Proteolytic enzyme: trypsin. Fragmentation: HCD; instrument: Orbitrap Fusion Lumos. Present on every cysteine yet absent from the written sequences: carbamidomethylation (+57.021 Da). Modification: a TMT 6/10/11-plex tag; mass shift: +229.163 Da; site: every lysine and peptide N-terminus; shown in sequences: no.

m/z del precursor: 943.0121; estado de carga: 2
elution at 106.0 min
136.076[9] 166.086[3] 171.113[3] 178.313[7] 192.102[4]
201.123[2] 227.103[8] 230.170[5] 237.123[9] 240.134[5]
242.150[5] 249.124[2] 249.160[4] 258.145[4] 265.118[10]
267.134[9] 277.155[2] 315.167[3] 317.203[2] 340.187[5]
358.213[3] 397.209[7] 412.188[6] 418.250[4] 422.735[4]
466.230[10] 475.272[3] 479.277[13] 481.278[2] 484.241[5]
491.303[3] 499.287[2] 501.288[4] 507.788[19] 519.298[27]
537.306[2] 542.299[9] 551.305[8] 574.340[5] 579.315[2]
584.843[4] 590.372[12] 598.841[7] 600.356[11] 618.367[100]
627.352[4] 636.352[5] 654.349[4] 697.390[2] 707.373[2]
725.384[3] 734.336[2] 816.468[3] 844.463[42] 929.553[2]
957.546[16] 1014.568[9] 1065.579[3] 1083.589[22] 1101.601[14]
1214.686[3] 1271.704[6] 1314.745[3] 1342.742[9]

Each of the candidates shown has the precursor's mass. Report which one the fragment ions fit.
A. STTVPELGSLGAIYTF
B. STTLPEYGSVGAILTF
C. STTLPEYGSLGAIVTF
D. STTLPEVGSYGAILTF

A (STTVPELGSLGAIYTF). b and y ions that find a matching peak: 13 for A, 5 for B, 6 for C and 8 for D.

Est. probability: 0.99
Ions assigned: 136.076 [imm(Y)] | 166.086 [y1] | 171.113 [LG internal] | 201.123 [TV internal] | 227.103 [PE internal] | 230.170 [tag ion] | 237.123 [YT-CO internal] | 240.134 [LGS-H2O internal] | 242.150 [LGA internal] | 249.124 [y2-H2O] | 249.160 [IY-CO internal] | 258.145 [LGS internal] | 265.118 [YT internal] | 267.134 [y2] | 277.155 [IY internal] | 315.167 [GSLG internal] | 317.203 [b1] | 340.187 [PEL internal] | 397.209 [PELG internal] | 412.188 [y3-H2O] | 418.250 [b2] | 484.241 [PELGS internal] | 491.303 [a3] | 501.288 [b3-H2O] | 519.298 [b3] | 590.372 [a4] | 600.356 [b4-H2O] | 618.367 [b4] | 816.468 [a6] | 844.463 [b6] | 929.553 [a7] | 957.546 [b7] | 1014.568 [b8] | 1083.589 [b9-H2O] | 1101.601 [b9] | 1214.686 [b10] | 1271.704 [b11] | 1314.745 [a12] | 1342.742 [b12]